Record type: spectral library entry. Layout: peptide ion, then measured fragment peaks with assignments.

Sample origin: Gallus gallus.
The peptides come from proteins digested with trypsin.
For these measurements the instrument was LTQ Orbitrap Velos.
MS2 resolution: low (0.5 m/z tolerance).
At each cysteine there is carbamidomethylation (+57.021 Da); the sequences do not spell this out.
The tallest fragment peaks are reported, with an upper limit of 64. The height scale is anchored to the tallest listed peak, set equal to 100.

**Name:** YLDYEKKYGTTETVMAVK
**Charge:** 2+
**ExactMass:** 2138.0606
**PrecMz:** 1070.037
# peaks
392.37:23 = b3;408.21:10;448.32:24 = y4;526.74:10;527.40:16 = a4;648.51:13 = y6;684.40:14 = b5;686.32:9;
690.35:9;790.63:10;813.50:9;829.73:9;860.26:9;873.45:13;874.71:20 = y15 2+;878.49:15 = y8;
893.50:14;922.53:15 = b7-H2O;939.17:12;940.68:11 = b7;941.73:17;979.66:19 = y9;1005.85:11;1011.60:13;
1017.54:17;1033.59:9;1036.54:47 = y10;1037.68:27 = y10 M+1;1038.91:12;1085.64:32 = b8-H2O;1086.59:23;1103.63:32 = b8;
1104.69:25 = b8 M+1;1160.75:15 = b9;1161.59:10 = b9 M+1;1163.67:9;1166.82:9;1181.72:24 = y11-H2O;1182.75:9 = y11-H2O M+1;1199.64:100 = y11;
1200.64:61 = y11 M+1;1217.70:14;1286.85:11;1292.67:9;1305.82:11;1309.85:39;1310.89:9;1327.77:91 = y12;
1328.74:27 = y12 M+1;1387.91:9;1397.86:13;1406.60:15;1450.83:9;1455.97:30 = y13;1456.92:8 = y13 M+1;1492.69:10;
1547.76:8;1584.94:12 = y14;1618.91:9;1691.99:13 = b14;1717.91:13;1770.01:8;1823.74:9;1895.10:10
$$$$
Reliability: 99%

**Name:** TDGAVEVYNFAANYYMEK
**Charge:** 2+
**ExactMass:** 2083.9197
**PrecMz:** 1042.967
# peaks
327.18:10 = b4-H2O;407.31:24 = y3;426.20:11 = b5-H2O;444.28:9 = b5;457.26:7;537.22:7;555.23:15 = b6-H2O;556.26:9;
570.33:21 = y4;571.31:8 = y4 M+1;573.33:13 = b6;636.50:7;654.44:12 = b7-H2O;672.38:11 = b7;700.67:8;718.34:10;
733.31:20 = y5;835.49:9 = b8;847.44:43 = y6;848.41:25 = y6 M+1;918.40:65 = y7;919.52:23 = y7 M+1;932.49:9 = b9-NH3;968.72:27;
969.69:32;970.61:22;989.48:71 = y8;990.43:26 = y8 M+1;991.51:13;1000.62:9;1069.66:8;1079.62:8 = b10-NH3;
1096.61:15 = b10;1097.64:9 = b10 M+1;1098.57:13;1111.96:8;1117.59:9;1136.54:36 = y9;1137.56:23 = y9 M+1;1138.64:9;
1149.70:8;1168.50:7;1239.69:10;1250.54:58 = y10;1251.65:52 = y10 M+1;1252.58:14;1253.81:8;1254.88:7;
1396.70:11 = y11-NH3;1397.71:7 = y11-NH3 M+1;1413.69:100 = y11;1414.71:72 = y11 M+1;1415.65:12;1495.88:7 = y12-NH3;1498.76:9 = b14-NH3;1512.72:29 = y12;
1513.79:21 = y12 M+1;1514.84:9;1515.73:12 = b14;1516.83:12 = b14 M+1;1641.86:26 = y13;1642.90:27 = y13 M+1;1643.80:7;1678.85:9 = b15
$$$$
Reliability: 99%

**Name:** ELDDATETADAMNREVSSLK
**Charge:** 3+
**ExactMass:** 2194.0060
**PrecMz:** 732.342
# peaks
244.30:4;340.41:4;403.48:3;409.41:6;437.34:6;443.44:3;455.36:26;456.24:6;
466.71:7 = y8 2+;526.32:12 = b5-H2O;532.24:7 = y9 2+;545.63:8;567.83:19 = y10 2+;568.51:10;587.89:16;607.60:23;
609.29:12;625.65:17 = y11 2+;645.63:13;660.97:25 = y12 2+;661.76:14;690.12:36;697.75:17;700.35:14;
702.40:15 = y13-H2O 2+;703.32:21;766.81:20;775.02:12;776.24:94 = y14 2+;808.75:19;818.25:21;826.52:100 = y15 2+;
827.24:96;857.61:22;858.64:26;861.99:37 = y16 2+;862.62:39;908.30:12;910.43:13;919.40:27 = y17 2+;
920.03:17;964.57:26;968.68:13;977.28:58 = y18 2+;985.84:23;994.19:41;1021.66:11;1025.83:9;
1033.94:14 = y19 2+;1034.57:11;1035.23:8;1077.67:4;1083.77:3;1086.74:3;1099.86:4;1103.73:4;
1105.79:3;1174.66:13;1175.73:8;1211.82:5;1212.83:5;1218.78:7;1219.73:7;1220.77:3
$$$$
Reliability: 99%